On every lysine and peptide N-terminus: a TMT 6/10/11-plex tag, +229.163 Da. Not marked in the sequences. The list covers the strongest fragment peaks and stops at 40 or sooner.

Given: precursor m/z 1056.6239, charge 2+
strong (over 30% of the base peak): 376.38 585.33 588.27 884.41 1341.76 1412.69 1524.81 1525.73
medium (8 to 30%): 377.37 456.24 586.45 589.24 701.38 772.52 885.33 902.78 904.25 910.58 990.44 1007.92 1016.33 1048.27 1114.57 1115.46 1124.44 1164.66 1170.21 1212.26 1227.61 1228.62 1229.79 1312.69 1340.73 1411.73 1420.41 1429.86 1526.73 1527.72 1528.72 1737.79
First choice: LLEPSDMVLLAIPDK - 99%
Elemental formula: C91[13C]8H168N18[15N]2O27S
Calculated monoisotopic mass: 2111.2318 Da
Intensity explained: 72%
Backbone bonds with an ion: 9 of 14
Protein match: EH domain-binding protein 1 (EHBP1, Q8NDI1)
Residues whose order the peaks leave open: L1-L2, P4-D6, M7-V8, P13-D14
Matched peaks:
376.38 → y1
588.27 → y3
701.38 → y4
772.52 → y5
1228.62 → y9
1527.72 → y12
456.24 → b2
585.33 → b3
884.41 → b6
1114.57 → b8
1227.61 → b9
1340.73 → b10
1411.73 → b11
1524.81 → b12
1412.69 → y11-H2O
1312.69 → a10
377.37 → y1 13C
586.45 → b3 13C
589.24 → y3 13C
885.33 → b6 13C
1229.79 → y9 13C
1525.73 → b12 13C

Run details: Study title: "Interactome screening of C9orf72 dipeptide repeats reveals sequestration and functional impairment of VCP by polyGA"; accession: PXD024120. Derived from Homo sapiens. Conditions of this sample: strain: HEK293T; material: cells; extract: streptavidin pull-down of biotinylated proteins; mixed conditions: BioID2 alone, BioID2-polyGP, -polyGA, -polyPA, -polyGR, -polyPR, pools. Proteins were digested with trypsin. Setup: Orbitrap Fusion Lumos, CID. Low-resolution MS/MS; allow 0.5 m/z on fragment masses.